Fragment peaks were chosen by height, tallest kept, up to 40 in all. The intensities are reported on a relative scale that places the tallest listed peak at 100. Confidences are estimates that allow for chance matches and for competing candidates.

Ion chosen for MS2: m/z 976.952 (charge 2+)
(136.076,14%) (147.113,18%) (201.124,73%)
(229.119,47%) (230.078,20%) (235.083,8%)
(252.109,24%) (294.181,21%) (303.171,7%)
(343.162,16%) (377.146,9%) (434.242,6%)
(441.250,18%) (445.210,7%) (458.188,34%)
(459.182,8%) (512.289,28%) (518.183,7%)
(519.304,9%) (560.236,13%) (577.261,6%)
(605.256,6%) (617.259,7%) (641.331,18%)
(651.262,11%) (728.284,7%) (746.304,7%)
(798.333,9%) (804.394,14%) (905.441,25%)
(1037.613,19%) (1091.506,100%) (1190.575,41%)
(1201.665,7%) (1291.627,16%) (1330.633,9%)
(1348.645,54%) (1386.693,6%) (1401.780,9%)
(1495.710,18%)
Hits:
#1 DLNDFGTVN[Deamidated]ATYEAFFK | fairly high
Modifications: deamidation on N9
Calculated monoisotopic mass: 1951.8840 Da
From protein: 2-iminobutanoate/2-iminopropanoate deaminase (GPY51_10205, A0A6L9JJ09)
Residues: 80-96
Protein's organism: Photorhabdus laumondii
Neutral mass: 1951.889 Da
Stretches of unproven order: D1-L2, N9-A10
Fragment assignments:
immonium Y: 136.08
y1: 147.11
a2: 201.12
b2: 229.12
int ND: 230.08
y2: 294.18
b3: 343.16
int NDF: 377.15
y3: 441.25
b4: 458.19
y4: 512.29
a5: 577.26
b5: 605.26
y5: 641.33
b7-NH3: 746.30
y6: 804.39
y7: 905.44
y9: 1091.51
y10: 1190.58
y11: 1291.63
y12-H2O: 1330.63
y12: 1348.65
y13: 1495.71

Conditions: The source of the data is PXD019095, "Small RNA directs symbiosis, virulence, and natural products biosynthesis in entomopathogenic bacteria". The sample analysed here came from Photorhabdus laumondii. Proteolytic enzyme: trypsin. The instrument in this experiment was Q Exactive.